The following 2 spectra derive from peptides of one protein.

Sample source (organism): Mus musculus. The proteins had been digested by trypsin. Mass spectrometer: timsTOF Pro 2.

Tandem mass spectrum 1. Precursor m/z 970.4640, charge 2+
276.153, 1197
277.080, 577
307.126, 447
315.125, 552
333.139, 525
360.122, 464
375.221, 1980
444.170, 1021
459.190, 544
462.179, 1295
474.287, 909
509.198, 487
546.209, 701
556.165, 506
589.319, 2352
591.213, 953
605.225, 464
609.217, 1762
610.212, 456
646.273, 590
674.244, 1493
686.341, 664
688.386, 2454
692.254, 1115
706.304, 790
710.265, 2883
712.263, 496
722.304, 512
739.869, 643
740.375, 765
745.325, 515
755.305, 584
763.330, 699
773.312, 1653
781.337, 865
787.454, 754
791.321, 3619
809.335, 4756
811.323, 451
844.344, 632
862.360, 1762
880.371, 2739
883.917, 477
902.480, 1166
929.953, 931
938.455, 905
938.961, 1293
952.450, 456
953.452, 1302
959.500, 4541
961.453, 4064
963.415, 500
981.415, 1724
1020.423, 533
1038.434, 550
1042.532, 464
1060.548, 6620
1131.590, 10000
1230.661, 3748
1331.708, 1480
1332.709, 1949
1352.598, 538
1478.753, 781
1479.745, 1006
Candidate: SSGTEM[Oxidation]TVATGDVVDVVEK - 0.99
Peak identities: y2 (276.153); b4-H2O (315.125); b4 (333.139); y3 (375.221); b5-H2O (444.170); b5 (462.179); y4 (474.287); y5 (589.319); b6-H2O (591.213); b6 (609.217); y6 (688.386); b7-H2O (692.254); b7 (710.265); y14(2+) (739.869); y14(2+) M+1 (740.375); a8 (781.337); y7 (787.454); b8-H2O (791.321); b8 (809.335); b9-H2O (862.360); b9 (880.371); y8 (902.480); parent-CH4SO(2+) (938.455); parent-CH4SO(2+) M+1 (938.961); y9 (959.500); parent-H2O(2+) (961.453); b10-H2O (963.415); b10 (981.415); b11-H2O (1020.423); b11 (1038.434); y10-H2O (1042.532); y10 (1060.548); y11 (1131.590); y12 (1230.661); y13 (1331.708); y13 M+1 (1332.709); y14 (1478.753); y14 M+1 (1479.745)

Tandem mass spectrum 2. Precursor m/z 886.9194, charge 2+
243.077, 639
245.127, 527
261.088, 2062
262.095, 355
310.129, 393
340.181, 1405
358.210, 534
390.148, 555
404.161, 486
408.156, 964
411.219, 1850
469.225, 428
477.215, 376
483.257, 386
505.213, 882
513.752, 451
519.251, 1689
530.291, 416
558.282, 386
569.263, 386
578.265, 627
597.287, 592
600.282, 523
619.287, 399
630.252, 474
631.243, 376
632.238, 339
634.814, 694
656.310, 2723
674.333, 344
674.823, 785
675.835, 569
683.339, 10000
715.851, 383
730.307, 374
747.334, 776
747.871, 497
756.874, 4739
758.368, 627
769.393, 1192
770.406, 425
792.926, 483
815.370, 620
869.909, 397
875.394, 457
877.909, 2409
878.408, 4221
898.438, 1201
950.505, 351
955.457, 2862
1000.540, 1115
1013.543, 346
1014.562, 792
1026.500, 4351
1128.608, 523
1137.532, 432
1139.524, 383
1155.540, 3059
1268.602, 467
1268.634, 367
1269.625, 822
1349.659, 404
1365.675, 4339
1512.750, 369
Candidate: EMFPIEAGEIHTENR - 0.99
Peak identities: b2-H2O (243.077); int. FP (245.127); b2 (261.088); int. FPI (358.210); b3-H2O (390.148); b3 (408.156); y8-H2O(2+) (469.225); a4 (477.215); b4 (505.213); y9(2+) (513.752); y4 (519.251); y10-H2O(2+) (569.263); y10(2+) (578.265); int. PIEAGE (597.287); b5-H2O (600.282); y11(2+) (634.814); y5 (656.310); y12-H2O(2+) (674.333); y12-NH3(2+) (674.823); y12(2+) (683.339); b6 (747.334); y13-H2O(2+) (747.871); y13(2+) (756.874); y6 (769.393); b8 (875.394); parent-H2O(2+) (877.909); parent-NH3(2+) (878.408); y7 (898.438); y8 (955.457); y9 (1026.500); y10-H2O (1137.532); y10 (1155.540); y11 (1268.634); y12 (1365.675); y13 (1512.750)

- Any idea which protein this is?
  Neutrophil cytosol factor 1 (Ncf1, Q09014).

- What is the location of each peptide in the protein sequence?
  EMFPIEAGEIHTENR (56-70), SSGTEMTVATGDVVDVVEK (170-188).

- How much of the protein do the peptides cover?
  Sequence coverage is 9% (34 of 390 residues).